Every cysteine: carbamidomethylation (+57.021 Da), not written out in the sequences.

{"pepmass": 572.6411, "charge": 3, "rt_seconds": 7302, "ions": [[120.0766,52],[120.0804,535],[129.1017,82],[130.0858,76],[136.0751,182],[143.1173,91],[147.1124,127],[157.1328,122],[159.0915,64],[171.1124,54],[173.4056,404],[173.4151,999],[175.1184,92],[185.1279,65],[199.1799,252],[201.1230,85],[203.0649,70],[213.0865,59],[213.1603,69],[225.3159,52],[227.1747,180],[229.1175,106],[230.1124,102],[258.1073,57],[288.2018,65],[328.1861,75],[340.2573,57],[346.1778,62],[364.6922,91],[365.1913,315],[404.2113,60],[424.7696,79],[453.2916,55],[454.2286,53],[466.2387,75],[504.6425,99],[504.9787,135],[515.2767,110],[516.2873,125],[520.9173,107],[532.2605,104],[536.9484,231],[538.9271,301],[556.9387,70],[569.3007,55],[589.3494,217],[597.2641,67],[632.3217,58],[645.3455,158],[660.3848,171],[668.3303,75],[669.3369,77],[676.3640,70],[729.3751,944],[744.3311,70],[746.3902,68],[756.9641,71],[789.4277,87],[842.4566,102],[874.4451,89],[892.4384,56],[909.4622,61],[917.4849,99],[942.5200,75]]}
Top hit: WTMLITQLPDIQEK
Estimated confidence: 99%
Formula: C78H126N18O23S
Theoretical neutral mass: 1714.8964 Da
Bonds covered: 8 of 13
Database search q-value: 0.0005
Protein: Nesprin-2 (SYNE2, Q8WXH0)
Residues: 5037-5050
Residues whose order the peaks leave open: W1-L4, D10-I11, Q12-E13
Peak identities: y1-H2O 129.10, y1-NH3 130.09, y1 147.11, Imm-W 159.09, internal TML 346.18, y6++ 365.19, y3 404.21, internal QLPD 454.23, b4 532.26, y5 632.32, b5 645.35, y6 729.38, b6 746.39, y7 842.46, b7 874.45

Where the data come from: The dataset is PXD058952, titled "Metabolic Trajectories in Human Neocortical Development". The sample is from Homo sapiens. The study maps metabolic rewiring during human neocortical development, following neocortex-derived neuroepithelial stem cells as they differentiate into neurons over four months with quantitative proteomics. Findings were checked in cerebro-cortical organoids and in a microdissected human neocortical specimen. Protease: trypsin. Instrument: Orbitrap Fusion; fragmentation: HCD.